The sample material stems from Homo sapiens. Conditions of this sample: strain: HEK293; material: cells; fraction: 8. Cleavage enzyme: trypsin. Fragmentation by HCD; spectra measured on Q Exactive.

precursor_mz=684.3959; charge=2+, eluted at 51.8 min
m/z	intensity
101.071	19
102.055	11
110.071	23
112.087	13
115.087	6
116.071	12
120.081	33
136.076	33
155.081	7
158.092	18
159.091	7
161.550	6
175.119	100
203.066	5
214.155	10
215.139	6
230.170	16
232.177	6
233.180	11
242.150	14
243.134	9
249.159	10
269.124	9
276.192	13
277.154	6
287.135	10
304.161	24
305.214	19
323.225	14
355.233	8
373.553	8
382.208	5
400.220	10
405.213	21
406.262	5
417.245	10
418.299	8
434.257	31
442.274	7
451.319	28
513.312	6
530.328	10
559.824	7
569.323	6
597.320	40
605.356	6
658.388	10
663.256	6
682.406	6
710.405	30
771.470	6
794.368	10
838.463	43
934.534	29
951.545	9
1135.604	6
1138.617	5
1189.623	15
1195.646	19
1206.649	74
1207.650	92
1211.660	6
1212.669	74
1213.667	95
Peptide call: [TMTpro]-EYIQILER [firm]
Mods: a TMTpro tag on the N-terminus; Elemental formula: C56[13C]7H103N13[15N]2O18; Theoretical neutral mass: 1366.7781 Da; Matched intensity: 43%; Bonds covered: 7 of 7; Organism: Homo sapiens; Precursor neutral mass: 1366.777 Da
Fragment ions:
mz,ion
175.119,y1
304.161,y2
417.245,y3
530.328,y4
658.388,y5
771.470,y6
934.534,y7
434.257,b1
597.320,b2
710.405,b3
838.463,b4
951.545,b5
158.092,y1-NH3
287.135,y2-NH3
400.220,y3-NH3
406.262,a1
569.323,a2
682.406,a3
355.233,int. IQI
405.213,int. YIQ
101.071,imm(Q)
102.055,imm(E)
112.087,imm(R-NH3)
136.076,imm(Y)
305.214,tag ion